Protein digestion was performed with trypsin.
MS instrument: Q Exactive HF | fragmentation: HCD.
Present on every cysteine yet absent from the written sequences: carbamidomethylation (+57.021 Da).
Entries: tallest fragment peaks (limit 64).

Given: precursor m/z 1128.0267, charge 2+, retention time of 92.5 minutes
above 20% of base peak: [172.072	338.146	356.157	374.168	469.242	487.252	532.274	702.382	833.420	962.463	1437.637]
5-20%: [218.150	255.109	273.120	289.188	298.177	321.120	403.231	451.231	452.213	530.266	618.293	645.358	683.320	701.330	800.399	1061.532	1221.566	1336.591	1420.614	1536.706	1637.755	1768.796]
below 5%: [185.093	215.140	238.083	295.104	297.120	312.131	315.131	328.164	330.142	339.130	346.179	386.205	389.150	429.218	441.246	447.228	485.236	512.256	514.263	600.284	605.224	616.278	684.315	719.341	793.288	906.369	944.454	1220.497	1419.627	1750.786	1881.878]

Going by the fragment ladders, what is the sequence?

The precursor m/z of 1128.0267 at charge 2+ translates to a neutral mass of 2254.039 Da.

y series, reading in from the C-terminus, initial value water plus a proton (19.018):
y2 218.150: +199.132 = a gap (could be A + K, in either order)
y3 289.188: +71.038 = A
y4 403.231: +114.043 = N
y5 532.274: +129.043 = E
y6 645.358: +113.084 = L/I
y7 702.382: +57.024 = G
y8 833.420: +131.038 = M
y9 962.463: +129.043 = E
y10 1061.532: +99.069 = V
y11 1221.566: +160.034 = C(+57.02)
y12 1336.591: +115.025 = D
y13 1437.637: +101.046 = T
y14 1536.706: +99.069 = V
y15 1637.755: +101.049 = T
y16 1768.796: +131.041 = M
y17 1881.878: +113.082 = L/I
MH+ exceeds the last y ion by 373.17, corresponding to residues not identified by this step

b fragments, read from the N-terminus, starting with one proton (1.007):
b 172.072: +171.065 = a gap (could be G + N, in either order)
b 273.120: +101.048 = T
b 374.168: +101.048 = T
b 487.252: +113.084 = L/I
b 618.293: +131.041 = M
b 719.341: +101.048 = T

Putting the steps together: {171.065}TTLMTVTDCVEMGLENA{199.132}. This is not a full sequence. Mass does not tell L from I, so L stands for either.

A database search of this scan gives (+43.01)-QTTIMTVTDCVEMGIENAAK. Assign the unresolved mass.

(+43.01)-Q accounts for the 171.065 gap (calc. 171.064).
AK accounts for the 199.132 gap (calc. 199.132).
Calculated mass 2254.028 Da; observed 2254.039 Da.

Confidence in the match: strong, 90%
Fragment matches: b1 = 172.072 | internal TI = 215.140 | y2 = 218.150 | b2-H2O = 255.109 | b2 = 273.120 | y3 = 289.188 | internal ENA-H2O = 297.120 | internal ENA = 315.131 | internal TIM = 346.179 | b3-H2O = 356.157 | b3 = 374.168 | y4-NH3 = 386.205 | internal CVE = 389.150 | y4 = 403.231 | internal TTIM = 447.228 | b4-H2O = 469.242 | b4 = 487.252 | y5-H2O = 514.263 | y5 = 532.274 | b5-H2O = 600.284 | b5 = 618.293 | y6 = 645.358 | b6-H2O = 701.330 | y7 = 702.382 | b6 = 719.341 | b7-H2O = 800.399 | y8 = 833.420 | y9-H2O = 944.454 | y9 = 962.463 | y10 = 1061.532 | y11 = 1221.566 | y12 = 1336.591 | y13-H2O = 1419.627 | y13-NH3 = 1420.614 | y13 = 1437.637 | y14 = 1536.706 | y15 = 1637.755 | y16-H2O = 1750.786 | y16 = 1768.796 | y17 = 1881.878